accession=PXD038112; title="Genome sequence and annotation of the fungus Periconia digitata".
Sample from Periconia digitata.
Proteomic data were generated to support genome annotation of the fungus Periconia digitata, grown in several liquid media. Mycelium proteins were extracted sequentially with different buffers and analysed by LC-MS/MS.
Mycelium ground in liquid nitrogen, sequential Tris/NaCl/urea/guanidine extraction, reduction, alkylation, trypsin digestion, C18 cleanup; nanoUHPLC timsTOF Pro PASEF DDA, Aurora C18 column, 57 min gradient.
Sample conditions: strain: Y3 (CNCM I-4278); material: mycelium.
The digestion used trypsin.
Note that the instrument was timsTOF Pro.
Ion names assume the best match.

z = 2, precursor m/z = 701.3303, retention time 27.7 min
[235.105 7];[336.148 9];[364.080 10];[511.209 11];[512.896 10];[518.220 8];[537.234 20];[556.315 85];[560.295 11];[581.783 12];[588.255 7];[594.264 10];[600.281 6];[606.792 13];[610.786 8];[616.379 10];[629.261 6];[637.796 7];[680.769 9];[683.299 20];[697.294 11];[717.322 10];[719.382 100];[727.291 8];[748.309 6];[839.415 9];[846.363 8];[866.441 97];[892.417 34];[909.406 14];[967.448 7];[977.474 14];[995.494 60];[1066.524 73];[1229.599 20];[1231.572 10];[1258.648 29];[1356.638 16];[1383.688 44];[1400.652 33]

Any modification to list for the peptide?
None to report.

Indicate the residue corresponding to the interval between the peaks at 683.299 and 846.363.
Between the peaks lies a gap of 163.064, matching tyrosine (Y), for which the residue mass is 163.063.

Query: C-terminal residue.
R (arginine).

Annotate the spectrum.
y5: 556.315
y6 +Y: 719.382
y7 +F: 866.441
y8 +E: 995.494
y9 +A: 1066.524
y10 +Y: 1229.599
b3 +TAY: 336.148
b6 +AEF: 683.299
b7 +Y: 846.363
y8-H2O: 977.474
y10-NH3^2: 606.792
b5-H2O: 518.220
int(AY): 235.105
int(EFYP): 537.234

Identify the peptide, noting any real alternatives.
TAYAEFYPNGIR
Assignment confidence: 99%

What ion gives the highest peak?
At m/z 719.382: y6, corresponding to the last 6 residues (YPNGIR), charge 1+.

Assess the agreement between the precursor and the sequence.
The theoretical value, m/z 701.3435, yields a relative error of -18.8 ppm.

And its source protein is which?
Aldehyde dehydrogenase (PDIGIT_LOCUS15357, A0A9W4XS15), residues 277 to 288.

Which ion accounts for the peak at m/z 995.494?
The signal at m/z 995.494 corresponds to y8, namely the last 8 residues (EFYPNGIR), charge 1+.